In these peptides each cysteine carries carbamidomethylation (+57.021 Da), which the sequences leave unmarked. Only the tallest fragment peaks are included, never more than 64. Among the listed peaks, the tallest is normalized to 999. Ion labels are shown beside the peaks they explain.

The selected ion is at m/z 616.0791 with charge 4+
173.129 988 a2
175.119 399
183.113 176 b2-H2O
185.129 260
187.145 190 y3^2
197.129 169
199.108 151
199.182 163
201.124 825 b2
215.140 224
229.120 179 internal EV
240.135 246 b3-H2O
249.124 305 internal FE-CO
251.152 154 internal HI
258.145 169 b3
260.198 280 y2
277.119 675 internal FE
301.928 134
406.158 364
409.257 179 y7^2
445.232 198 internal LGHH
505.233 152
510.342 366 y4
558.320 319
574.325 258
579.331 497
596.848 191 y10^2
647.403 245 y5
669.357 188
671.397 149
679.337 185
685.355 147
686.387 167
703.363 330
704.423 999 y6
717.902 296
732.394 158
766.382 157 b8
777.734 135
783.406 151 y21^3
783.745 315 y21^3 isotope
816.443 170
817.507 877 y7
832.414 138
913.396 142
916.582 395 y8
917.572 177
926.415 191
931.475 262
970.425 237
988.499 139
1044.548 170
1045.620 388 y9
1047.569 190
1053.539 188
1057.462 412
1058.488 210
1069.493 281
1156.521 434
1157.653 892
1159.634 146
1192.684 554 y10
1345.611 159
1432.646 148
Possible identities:
#1 ISGVNGTHICMVFEVLGHHLLK [high]
Chemical formula: C110H177N31O29S2
Share of listed intensity explained: 49%
Bond coverage: 13 of 21
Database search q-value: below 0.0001
Protein match: SRSF protein kinase 1 (SRPK1, Q96SB4)
Taxon: Homo sapiens
Precursor neutral mass: 2460.287 Da
Residues the ladder does not order: V4-H8, I9-V12, L21-K22

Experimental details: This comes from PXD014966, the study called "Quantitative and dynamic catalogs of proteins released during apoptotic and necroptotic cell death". Taxon: Homo sapiens. The digest was prepared with trypsin. Ion dissociation was performed by HCD.